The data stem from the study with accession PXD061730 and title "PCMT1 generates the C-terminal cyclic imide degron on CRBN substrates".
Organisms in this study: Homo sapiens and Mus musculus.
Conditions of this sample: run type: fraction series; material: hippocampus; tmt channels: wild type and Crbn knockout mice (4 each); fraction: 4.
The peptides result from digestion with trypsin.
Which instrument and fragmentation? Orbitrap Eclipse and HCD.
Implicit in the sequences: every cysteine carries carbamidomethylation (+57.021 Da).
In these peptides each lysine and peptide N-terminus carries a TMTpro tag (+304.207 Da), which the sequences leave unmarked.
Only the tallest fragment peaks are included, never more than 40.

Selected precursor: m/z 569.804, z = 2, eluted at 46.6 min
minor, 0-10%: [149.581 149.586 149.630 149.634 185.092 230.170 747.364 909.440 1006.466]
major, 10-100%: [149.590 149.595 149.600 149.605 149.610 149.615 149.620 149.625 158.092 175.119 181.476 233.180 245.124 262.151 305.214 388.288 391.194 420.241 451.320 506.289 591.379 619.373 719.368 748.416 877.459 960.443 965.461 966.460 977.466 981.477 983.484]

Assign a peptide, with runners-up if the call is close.
SGGLEESR (confident)

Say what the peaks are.
y1 175.119, y2 262.151, y3 391.194, y7 747.364, b3 506.289, b4 619.373, b5 748.416, b6 877.459, y1-NH3 158.092, y2-NH3 245.124, a4 591.379, whole tag 305.214